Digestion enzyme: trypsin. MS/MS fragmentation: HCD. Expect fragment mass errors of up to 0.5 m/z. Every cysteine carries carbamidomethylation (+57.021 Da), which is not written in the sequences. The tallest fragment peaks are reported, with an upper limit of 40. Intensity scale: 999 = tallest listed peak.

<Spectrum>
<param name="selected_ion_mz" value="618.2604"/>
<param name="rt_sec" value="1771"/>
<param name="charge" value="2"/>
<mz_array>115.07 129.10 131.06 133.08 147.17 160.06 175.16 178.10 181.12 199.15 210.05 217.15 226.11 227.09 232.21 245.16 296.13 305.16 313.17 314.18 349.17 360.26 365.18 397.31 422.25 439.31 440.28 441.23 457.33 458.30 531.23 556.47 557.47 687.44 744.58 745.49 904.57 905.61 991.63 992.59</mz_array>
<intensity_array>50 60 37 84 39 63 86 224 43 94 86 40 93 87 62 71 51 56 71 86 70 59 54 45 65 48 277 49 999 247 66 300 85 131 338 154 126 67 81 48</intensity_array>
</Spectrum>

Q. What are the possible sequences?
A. EDSCGMVPQGR
How sure: 99%

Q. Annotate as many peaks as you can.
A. y4 457.33 | y7 744.58 | y5 556.47 | y4-NH3 440.28 | y4 isotope 458.30 | y7 isotope 745.49 | y6 687.44 | y8 904.57 | y1 175.16 | b3-H2O 314.18 | y5 isotope 557.47 | y9 991.63 | b2 245.16 | y8 isotope 905.61 | b5-H2O 531.23 | y2 232.21 | y3 360.26 | y4-NH3 isotope 441.23 | y9 isotope 992.59 | y4-H2O 439.31 | a2 217.15

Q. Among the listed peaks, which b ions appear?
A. b2.

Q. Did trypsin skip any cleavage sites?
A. Missed cleavages: none.